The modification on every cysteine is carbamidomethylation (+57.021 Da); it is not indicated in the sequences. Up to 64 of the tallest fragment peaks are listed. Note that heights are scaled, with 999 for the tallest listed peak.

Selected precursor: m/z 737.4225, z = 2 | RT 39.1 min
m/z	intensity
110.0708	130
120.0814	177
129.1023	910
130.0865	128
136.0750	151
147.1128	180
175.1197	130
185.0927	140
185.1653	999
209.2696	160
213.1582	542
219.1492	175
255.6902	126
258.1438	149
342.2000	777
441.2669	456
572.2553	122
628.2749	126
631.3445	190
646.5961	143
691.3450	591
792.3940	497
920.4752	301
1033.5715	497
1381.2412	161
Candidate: LVEVIKTPMTSQK 99%
Molecular formula: C65H116N16O20S | Error: +2.2 ppm | Intensity explained: 78% | Cleavages seen: 7 of 12 | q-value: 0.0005 | Residues the ladder does not order: L1-V2, P8-Q12
Fragment annotation: 185.17 -> a2, 129.10 -> y1-H2O, 342.20 -> b3, 691.35 -> y6, 213.16 -> b2, 792.39 -> y7, 1033.57 -> y9, 441.27 -> b4, 920.48 -> y8, 631.34 -> y11++, 147.11 -> y1, 258.14 -> y2-NH3, 130.09 -> y1-NH3

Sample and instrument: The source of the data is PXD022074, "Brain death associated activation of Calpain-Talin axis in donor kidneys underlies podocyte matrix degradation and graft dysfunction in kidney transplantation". The sample comes from Homo sapiens. Experimental condition: run type: fraction series; material: kidney cortex biopsy, pooled; fraction: gel slice 17. Proteins were subjected to digestion with trypsin. Measured on Q Exactive HF.